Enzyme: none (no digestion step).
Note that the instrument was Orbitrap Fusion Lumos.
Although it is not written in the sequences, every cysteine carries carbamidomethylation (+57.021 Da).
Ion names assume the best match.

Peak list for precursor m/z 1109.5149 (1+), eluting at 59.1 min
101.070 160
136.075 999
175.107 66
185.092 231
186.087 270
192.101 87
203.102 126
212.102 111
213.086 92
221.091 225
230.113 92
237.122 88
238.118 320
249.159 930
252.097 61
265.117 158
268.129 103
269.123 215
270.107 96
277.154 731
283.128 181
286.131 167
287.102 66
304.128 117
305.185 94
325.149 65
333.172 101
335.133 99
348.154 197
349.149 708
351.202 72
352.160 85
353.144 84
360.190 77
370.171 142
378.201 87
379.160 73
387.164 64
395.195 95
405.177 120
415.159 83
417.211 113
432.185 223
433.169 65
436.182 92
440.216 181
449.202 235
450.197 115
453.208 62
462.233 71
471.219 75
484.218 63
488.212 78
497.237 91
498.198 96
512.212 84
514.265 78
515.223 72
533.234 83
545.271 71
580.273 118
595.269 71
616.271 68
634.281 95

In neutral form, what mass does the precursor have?
The m/z less the proton mass (1.00728), all multiplied by 1, is 1108.508 Da.

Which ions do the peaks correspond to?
[(283.128, "y2"), (277.154, "b2"), (440.216, "b3"), (497.237, "b4"), (265.117, "y2-H2O"), (595.269, "y5-H2O"), (249.159, "a2"), (349.149, "int. YGQ"), (450.197, "int. YGQT"), (462.233, "int. LYGQ"), (101.070, "imm(Q)"), (136.075, "imm(Y)")]

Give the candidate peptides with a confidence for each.
YLYGQTTTY (confidence 0.99)